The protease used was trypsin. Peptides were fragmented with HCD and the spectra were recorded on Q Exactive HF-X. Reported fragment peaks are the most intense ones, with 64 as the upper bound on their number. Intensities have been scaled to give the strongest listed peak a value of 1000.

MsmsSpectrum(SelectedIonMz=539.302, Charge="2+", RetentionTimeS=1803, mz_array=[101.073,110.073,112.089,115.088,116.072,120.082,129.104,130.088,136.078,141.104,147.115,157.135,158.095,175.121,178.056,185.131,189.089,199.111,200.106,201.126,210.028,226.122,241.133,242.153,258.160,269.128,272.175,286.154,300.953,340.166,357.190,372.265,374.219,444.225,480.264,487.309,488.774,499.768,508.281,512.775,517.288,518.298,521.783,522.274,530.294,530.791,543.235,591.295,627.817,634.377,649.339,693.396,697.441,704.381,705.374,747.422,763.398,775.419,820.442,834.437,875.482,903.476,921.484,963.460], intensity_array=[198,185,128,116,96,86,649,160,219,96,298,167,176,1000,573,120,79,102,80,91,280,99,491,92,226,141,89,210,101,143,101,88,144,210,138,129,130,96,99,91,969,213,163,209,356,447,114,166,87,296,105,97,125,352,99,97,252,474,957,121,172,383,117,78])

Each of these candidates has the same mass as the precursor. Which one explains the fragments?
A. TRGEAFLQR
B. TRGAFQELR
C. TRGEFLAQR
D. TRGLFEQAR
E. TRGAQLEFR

Option C: TRGEFLAQR.

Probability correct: 99%
Peak annotations: 101.07 (imm(Q)), 112.09 (imm(R-NH3)), 120.08 (imm(F)), 157.14 (LA-CO internal), 158.10 (y(1)-NH3+), 175.12 (y(1)+), 185.13 (LA internal), 200.11 (AQ internal), 241.13 (b(2)-NH3+), 258.16 (b(2)+), 286.15 (y(2)-NH3+), 357.19 (y(3)-NH3+), 374.22 (y(3)+), 444.23 (b(4)+), 480.26 (y(8)-NH3++), 487.31 (y(4)+), 488.77 (y(8)++), 530.29 (p-H2O++), 530.79 (p-NH3++), 591.30 (b(5)+), 634.38 (y(5)+), 704.38 (b(6)+), 747.42 (a(7)+), 775.42 (b(7)+), 820.44 (y(7)+), 875.48 (a(8)+), 903.48 (b(8)+)